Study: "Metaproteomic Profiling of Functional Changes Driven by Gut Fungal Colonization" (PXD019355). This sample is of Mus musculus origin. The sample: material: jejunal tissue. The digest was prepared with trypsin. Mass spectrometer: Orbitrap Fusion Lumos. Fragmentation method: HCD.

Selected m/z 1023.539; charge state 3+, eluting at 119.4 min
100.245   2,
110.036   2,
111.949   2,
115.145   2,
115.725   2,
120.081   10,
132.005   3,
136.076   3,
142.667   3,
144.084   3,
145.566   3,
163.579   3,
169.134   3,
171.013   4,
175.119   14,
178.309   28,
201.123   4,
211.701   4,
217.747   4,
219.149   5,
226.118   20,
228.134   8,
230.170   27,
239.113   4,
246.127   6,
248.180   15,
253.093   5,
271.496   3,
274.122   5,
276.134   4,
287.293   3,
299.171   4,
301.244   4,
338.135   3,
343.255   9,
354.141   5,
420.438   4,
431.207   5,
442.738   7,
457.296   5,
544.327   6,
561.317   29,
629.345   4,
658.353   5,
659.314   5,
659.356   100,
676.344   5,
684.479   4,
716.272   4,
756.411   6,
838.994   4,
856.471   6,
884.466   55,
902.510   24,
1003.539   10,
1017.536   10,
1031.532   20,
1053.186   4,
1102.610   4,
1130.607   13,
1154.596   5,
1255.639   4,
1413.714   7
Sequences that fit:
1. [+229.1629]-LNSDPQFVLAQNVGTTHDLLDIC[+57.0215]LR [high]
Formula: C131[13C]4H219N36[15N]O42S; Calculated mass: 3067.5964 Da; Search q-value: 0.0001; Measured neutral mass: 3067.595 Da; Stretches of unproven order: L9-V13, G14-T15, I22-L24
Matched peaks: immonium F = 120.081, y1 = 175.119, internal PQ = 226.118, tag ion = 230.170, internal TH = 239.113, internal IC[+57.0215]-CO = 246.127, internal HD = 253.093, internal IC[+57.0215] = 274.122, internal QF = 276.134, b1 = 343.255, internal THD = 354.141, y3-NH3 = 431.207, b2 = 457.296, b3 = 544.327, y4 = 561.317, y5-NH3 = 659.314, b4 = 659.356, y5 = 676.344, b5 = 756.411, a6 = 856.471, b6 = 884.466, y7 = 902.510, a7 = 1003.539, y8 = 1017.536, b7 = 1031.532, a8 = 1102.610, b8 = 1130.607, y9 = 1154.596, y10 = 1255.639, y12 = 1413.714